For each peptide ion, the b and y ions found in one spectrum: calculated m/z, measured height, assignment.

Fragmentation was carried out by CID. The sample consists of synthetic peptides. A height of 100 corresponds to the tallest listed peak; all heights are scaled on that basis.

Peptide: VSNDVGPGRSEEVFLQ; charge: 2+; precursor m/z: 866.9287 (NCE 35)
m=260.1605 h=7 <y2>
m=301.1506 h=1 <b3>
m=407.2289 h=18 <y3>
m=416.1776 h=6 <b4>
m=504.2614 h=1 <y8^2>
m=506.2973 h=4 <y4>
m=515.2460 h=6 <b5>
m=549.7623 h=1 <b11^2>
m=572.2675 h=3 <b6>
m=581.2986 h=1 <y10^2>
m=614.2836 h=4 <b12^2>
m=635.3399 h=3 <y5>
m=659.3435 h=3 <y12^2>
m=663.8179 h=6 <b13^2>
m=669.3203 h=1 <b7>
m=716.8570 h=1 <y13^2>
m=726.3417 h=5 <b8>
m=737.3521 h=45 <b14^2>
m=764.3825 h=2 <y6>
m=773.8784 h=2 <y14^2>
m=793.8941 h=100 <b15^2>
m=817.3945 h=2 <y15^2>
m=851.4146 h=2 <y7>
m=882.4428 h=7 <b9>
m=969.4749 h=3 <b10>
m=1007.5156 h=2 <y8>
m=1064.5371 h=1 <y9>
m=1098.5175 h=9 <b11>
m=1161.5898 h=18 <y10>
m=1218.6113 h=34 <y11>
m=1227.5601 h=19 <b12>
m=1317.6797 h=7 <y12>
m=1326.6284 h=75 <b13>
m=1432.7067 h=1 <y13>
m=1473.6969 h=44 <b14>
m=1546.7496 h=1 <y14>
m=1586.7809 h=18 <b15>

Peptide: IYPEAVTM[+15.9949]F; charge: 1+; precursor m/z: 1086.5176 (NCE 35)
m=313.1216 h=1 <y2>
m=374.2074 h=1 <b3>
m=414.1693 h=7 <y3>
m=503.2500 h=1 <b4>
m=513.2377 h=2 <y4>
m=574.2871 h=3 <b5>
m=584.2748 h=6 <y5>
m=673.3555 h=27 <b6>
m=713.3174 h=1 <y6>
m=774.4033 h=8 <b7>
m=810.3702 h=100 <y7>
m=921.4387 h=21 <b8>
m=973.4335 h=1 <y8>

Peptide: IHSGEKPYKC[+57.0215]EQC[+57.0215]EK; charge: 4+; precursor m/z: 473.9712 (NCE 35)
m=138.5813 h=1 <y2^2>
m=147.1128 h=1 <y1>
m=198.1055 h=1 <b4^2>
m=218.5967 h=1 <y3^2>
m=251.1503 h=36 <b2>
m=262.6268 h=1 <b5^2>
m=276.1554 h=1 <y2>
m=326.6743 h=2 <b6^2>
m=327.8091 h=1 <y7^3>
m=338.1823 h=3 <b3>
m=347.1472 h=1 <y5^2>
m=347.5223 h=1 <b9^3>
m=375.2007 h=1 <b7^2>
m=382.1636 h=1 <y8^3>
m=395.2037 h=3 <b4>
m=400.8658 h=1 <b10^3>
m=427.1626 h=5 <y6^2>
m=436.1860 h=6 <y3>
m=443.8800 h=1 <b11^3>
m=456.7323 h=3 <b8^2>
m=457.2128 h=6 <y10^3>
m=486.5663 h=1 <b12^3>
m=491.2101 h=2 <y7^2>
m=500.2270 h=1 <y11^3>
m=519.2342 h=12 <y12^3>
m=520.7798 h=3 <b9^2>
m=524.2463 h=16 <b5>
m=539.9098 h=3 <b13^3>
m=564.2446 h=5 <y4>
m=572.7417 h=10 <y8^2>
m=582.9240 h=11 <b14^3>
m=600.7952 h=1 <b10^2>
m=621.2681 h=100 <y9^2>
m=652.3413 h=8 <b6>
m=665.3165 h=1 <b11^2>
m=685.3156 h=4 <y10^2>
m=693.2872 h=3 <y5>
m=729.3457 h=1 <b12^2>
m=749.3940 h=4 <b7>
m=749.8369 h=2 <y11^2>
m=778.3476 h=2 <y12^2>
m=809.3610 h=1 <b13^2>
m=821.8636 h=2 <y13^2>
m=853.3179 h=4 <y6>
m=912.4574 h=1 <b8>
m=981.4128 h=2 <y7>
m=1144.4762 h=1 <y8>
m=1241.5289 h=1 <y9>

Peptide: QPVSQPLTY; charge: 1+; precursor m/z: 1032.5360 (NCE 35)
m=325.1870 h=2 <b3>
m=396.2129 h=1 <y3>
m=412.2191 h=5 <b4>
m=493.2657 h=100 <y4>
m=540.2776 h=32 <b5>
m=621.3243 h=6 <y5>
m=637.3304 h=2 <b6>
m=708.3563 h=9 <y6>
m=750.4145 h=9 <b7>
m=807.4247 h=4 <y7>
m=851.4622 h=23 <b8>
m=904.4775 h=4 <y8>

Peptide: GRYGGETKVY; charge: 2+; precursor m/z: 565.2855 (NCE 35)
m=182.0812 h=7 <y1>
m=214.1299 h=1 <b2>
m=246.1217 h=1 <b5^2>
m=281.1496 h=6 <y2>
m=320.1711 h=1 <y5^2>
m=361.1668 h=1 <b7^2>
m=377.1925 h=1 <y7^2>
m=377.1932 h=1 <b3>
m=409.2445 h=2 <y3>
m=425.2143 h=5 <b8^2>
m=434.2146 h=1 <b4>
m=458.7242 h=1 <y8^2>
m=474.7485 h=100 <b9^2>
m=491.2361 h=1 <b5>
m=510.2922 h=5 <y4>
m=536.7747 h=1 <y9^2>
m=620.2787 h=15 <b6>
m=639.3348 h=1 <y5>
m=696.3563 h=1 <y6>
m=721.3264 h=18 <b7>
m=753.3777 h=1 <y7>
m=849.4213 h=28 <b8>
m=916.4411 h=1 <y8>
m=948.4897 h=12 <b9>

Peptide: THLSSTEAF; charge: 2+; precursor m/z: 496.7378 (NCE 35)
m=166.0863 h=39 <y1>
m=220.1186 h=1 <b4^2>
m=237.1234 h=19 <y2>
m=239.1139 h=2 <b2>
m=314.1585 h=1 <b6^2>
m=352.1979 h=2 <b3>
m=366.1660 h=2 <y3>
m=378.6798 h=3 <b7^2>
m=414.1983 h=34 <b8^2>
m=439.2299 h=3 <b4>
m=467.2137 h=3 <y4>
m=526.2620 h=2 <b5>
m=554.2457 h=2 <y5>
m=627.3097 h=5 <b6>
m=641.2777 h=1 <y6>
m=754.3618 h=1 <y7>
m=756.3522 h=35 <b7>
m=827.3893 h=100 <b8>

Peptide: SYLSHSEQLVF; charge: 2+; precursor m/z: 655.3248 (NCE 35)
m=251.1026 h=1 <b2>
m=265.1547 h=3 <y2>
m=338.1585 h=1 <b6^2>
m=364.1867 h=1 <b3>
m=378.2387 h=1 <y3>
m=430.2191 h=1 <y7^2>
m=451.2187 h=1 <b4>
m=466.7090 h=1 <b8^2>
m=506.2973 h=2 <y4>
m=523.2511 h=44 <b9^2>
m=530.2771 h=1 <y9^2>
m=572.7853 h=100 <b10^2>
m=588.2776 h=2 <b5>
m=635.3399 h=1 <y5>
m=675.3097 h=1 <b6>
m=722.3719 h=1 <y6>
m=804.3522 h=1 <b7>
m=859.4308 h=1 <y7>
m=932.4108 h=4 <b8>
m=946.4629 h=1 <y8>
m=1045.4949 h=16 <b9>
m=1059.5470 h=1 <y9>
m=1144.5634 h=4 <b10>

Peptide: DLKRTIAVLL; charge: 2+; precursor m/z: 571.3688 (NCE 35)
m=229.1183 h=3 <b2>
m=245.1860 h=14 <y2>
m=307.6847 h=1 <b5^2>
m=344.2544 h=1 <y3>
m=357.2133 h=1 <b3>
m=364.2267 h=2 <b6^2>
m=393.2658 h=1 <y7^2>
m=399.7452 h=4 <b7^2>
m=415.2915 h=1 <y4>
m=449.2794 h=42 <b8^2>
m=457.3133 h=8 <y8^2>
m=505.8215 h=100 <b9^2>
m=513.3143 h=6 <b4>
m=513.8553 h=34 <y9^2>
m=528.3755 h=1 <y5>
m=614.3621 h=2 <b5>
m=629.4232 h=1 <y6>
m=727.4461 h=12 <b6>
m=785.5244 h=4 <y7>
m=798.4832 h=16 <b7>
m=897.5516 h=40 <b8>
m=913.6193 h=2 <y8>
m=1010.6357 h=4 <b9>
m=1026.7034 h=1 <y9>

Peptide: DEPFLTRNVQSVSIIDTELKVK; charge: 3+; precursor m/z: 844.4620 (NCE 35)
m=244.1838 h=1 <y4^2>
m=245.0768 h=2 <b2>
m=246.1812 h=1 <y2>
m=342.1296 h=3 <b3>
m=359.2289 h=2 <y6^2>
m=374.2762 h=4 <y3>
m=416.7424 h=1 <y7^2>
m=430.2191 h=1 <b7^2>
m=473.2844 h=6 <y8^2>
m=487.2405 h=11 <b8^2>
m=487.3603 h=11 <y4>
m=489.1980 h=2 <b4>
m=529.8264 h=5 <y9^2>
m=536.7747 h=3 <b9^2>
m=573.3425 h=15 <y10^2>
m=600.8040 h=8 <b10^2>
m=602.2820 h=5 <b5>
m=616.4028 h=6 <y5>
m=622.8766 h=5 <y11^2>
m=644.3200 h=11 <b11^2>
m=666.3926 h=7 <y12^2>
m=693.8542 h=6 <b12^2>
m=703.3297 h=4 <b6>
m=717.4505 h=32 <y6>
m=730.4219 h=6 <y13^2>
m=737.3702 h=14 <b13^2>
m=779.9562 h=3 <y14^2>
m=793.9123 h=5 <b14^2>
m=832.4775 h=43 <y7>
m=850.4543 h=2 <b15^2>
m=859.4308 h=6 <b7>
m=907.9678 h=3 <b16^2>
m=915.0282 h=4 <y16^2>
m=945.5615 h=78 <y8>
m=958.4916 h=6 <b17^2>
m=965.5520 h=23 <y17^2>
m=973.4738 h=6 <b8>
m=1022.0941 h=17 <y18^2>
m=1023.0129 h=9 <b18^2>
m=1058.6456 h=26 <y9>
m=1072.5422 h=21 <b9>
m=1079.5549 h=3 <b19^2>
m=1095.6283 h=13 <y19^2>
m=1144.1547 h=45 <y20^2>
m=1145.6776 h=100 <y10>
m=1193.1366 h=23 <b21^2>
m=1200.6007 h=15 <b10>
m=1208.6759 h=1 <y21^2>
m=1244.7460 h=7 <y11>
m=1287.6328 h=5 <b11>
m=1331.7781 h=10 <y12>
m=1386.7012 h=13 <b12>
m=1459.8367 h=2 <y13>
m=1473.7333 h=3 <b13>
m=1558.9050 h=1 <y14>
m=1586.8173 h=3 <b14>
m=1672.9480 h=1 <y15>
m=1699.9014 h=1 <b15>
m=1814.9283 h=1 <b16>
m=1915.9760 h=1 <b17>

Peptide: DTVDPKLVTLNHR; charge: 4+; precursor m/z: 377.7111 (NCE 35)
m=142.7451 h=1 <y3^3>
m=175.1190 h=1 <y1>
m=180.4398 h=1 <y4^3>
m=214.1224 h=1 <y5^3>
m=217.0819 h=6 <b2>
m=247.1452 h=1 <y6^3>
m=270.1561 h=1 <y4^2>
m=284.8398 h=1 <y7^3>
m=312.1779 h=1 <y2>
m=316.1503 h=1 <b3>
m=320.6799 h=1 <y5^2>
m=327.5382 h=1 <y8^3>
m=328.6661 h=1 <b6^2>
m=359.8891 h=100 <y9^3>
m=370.2141 h=1 <y6^2>
m=385.2082 h=1 <b7^2>
m=398.2314 h=5 <y10^3>
m=426.2208 h=1 <y3>
m=426.7561 h=1 <y7^2>
m=431.1772 h=37 <b4>
m=431.2542 h=37 <y11^3>
m=434.7424 h=1 <b8^2>
m=445.2419 h=1 <b12^3>
m=464.9368 h=3 <y12^3>
m=490.8036 h=1 <y8^2>
m=528.2300 h=1 <b5>
m=539.3049 h=1 <y4>
m=539.3300 h=1 <y9^2>
m=640.3525 h=1 <y5>
m=646.3777 h=1 <y11^2>
m=656.3250 h=19 <b6>
m=667.3591 h=1 <b12^2>
m=739.4210 h=1 <y6>
m=769.4091 h=1 <b7>
m=852.5050 h=1 <y7>
m=868.4775 h=1 <b8>
m=980.6000 h=1 <y8>

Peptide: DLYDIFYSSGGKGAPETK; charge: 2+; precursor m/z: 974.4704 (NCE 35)
m=377.2031 h=4 <y3>
m=392.1816 h=10 <b3>
m=466.2458 h=2 <y10^2>
m=474.2558 h=83 <y4>
m=507.2086 h=36 <b4>
m=545.2930 h=16 <y5>
m=591.2935 h=6 <y12^2>
m=602.3144 h=50 <y6>
m=620.2926 h=18 <b5>
m=664.8277 h=14 <y13^2>
m=702.3275 h=5 <b13^2>
m=721.3698 h=48 <y14^2>
m=730.4094 h=19 <y7>
m=737.8461 h=2 <b14^2>
m=767.3610 h=26 <b6>
m=778.8832 h=22 <y15^2>
m=786.3724 h=4 <b15^2>
m=787.4308 h=19 <y8>
m=844.4523 h=38 <y9>
m=860.4149 h=51 <y16^2>
m=901.4176 h=5 <b17^2>
m=916.9569 h=62 <y17^2>
m=930.4244 h=25 <b7>
m=931.4843 h=67 <y10>
m=1017.4564 h=16 <b8>
m=1018.5164 h=100 <y11>
m=1104.4884 h=4 <b9>
m=1161.5099 h=2 <b10>
m=1181.5797 h=85 <y12>
m=1218.5314 h=7 <b11>
m=1328.6481 h=86 <y13>
m=1346.6263 h=6 <b12>
m=1403.6478 h=7 <b13>
m=1441.7322 h=13 <y14>
m=1474.6849 h=71 <b14>
m=1556.7592 h=5 <y15>
m=1571.7377 h=1 <b15>
m=1700.7803 h=16 <b16>
m=1801.8279 h=4 <b17>

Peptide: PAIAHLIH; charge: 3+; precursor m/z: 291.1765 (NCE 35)
m=156.0768 h=55 <y1>
m=169.0972 h=9 <b2>
m=191.6261 h=2 <y3^2>
m=245.6423 h=39 <b5^2>
m=260.1555 h=17 <y4^2>
m=269.1608 h=17 <y2>
m=282.1812 h=28 <b3>
m=295.6741 h=10 <y5^2>
m=302.1843 h=6 <b6^2>
m=352.2161 h=42 <y6^2>
m=353.2183 h=13 <b4>
m=358.7263 h=3 <b7^2>
m=382.2449 h=51 <y3>
m=387.7347 h=100 <y7^2>
m=490.2773 h=4 <b5>
m=519.3038 h=2 <y4>
m=590.3409 h=2 <y5>
m=603.3613 h=1 <b6>
m=703.4250 h=1 <y6>

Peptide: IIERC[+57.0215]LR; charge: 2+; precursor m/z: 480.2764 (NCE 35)
m=175.1190 h=28 <y1>
m=227.1754 h=16 <b2>
m=288.2030 h=9 <y2>
m=302.6710 h=100 <y4^2>
m=336.6785 h=1 <b5^2>
m=356.2180 h=2 <b3>
m=367.1923 h=8 <y5^2>
m=393.2206 h=2 <b6^2>
m=423.7343 h=18 <y6^2>
m=448.2337 h=40 <y3>
m=512.3191 h=9 <b4>
m=604.3348 h=2 <y4>
m=672.3497 h=17 <b5>
m=733.3774 h=7 <y5>
m=785.4338 h=42 <b6>
m=846.4614 h=1 <y6>

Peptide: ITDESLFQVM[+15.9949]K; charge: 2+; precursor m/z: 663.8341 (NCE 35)
m=215.1390 h=15 <b2>
m=294.1482 h=35 <y2>
m=330.1660 h=17 <b3>
m=391.2175 h=1 <y6^2>
m=393.2166 h=56 <y3>
m=459.2086 h=28 <b4>
m=499.2548 h=1 <y8^2>
m=521.2752 h=93 <y4>
m=546.2406 h=29 <b5>
m=556.7682 h=16 <y9^2>
m=607.2921 h=27 <y10^2>
m=659.3246 h=1 <b6>
m=668.3436 h=11 <y5>
m=781.4277 h=50 <y6>
m=806.3931 h=36 <b7>
m=868.4597 h=83 <y7>
m=934.4517 h=36 <b8>
m=997.5023 h=25 <y8>
m=1033.5200 h=26 <b9>
m=1112.5293 h=100 <y9>
m=1180.5554 h=39 <b10>
m=1213.5769 h=13 <y10>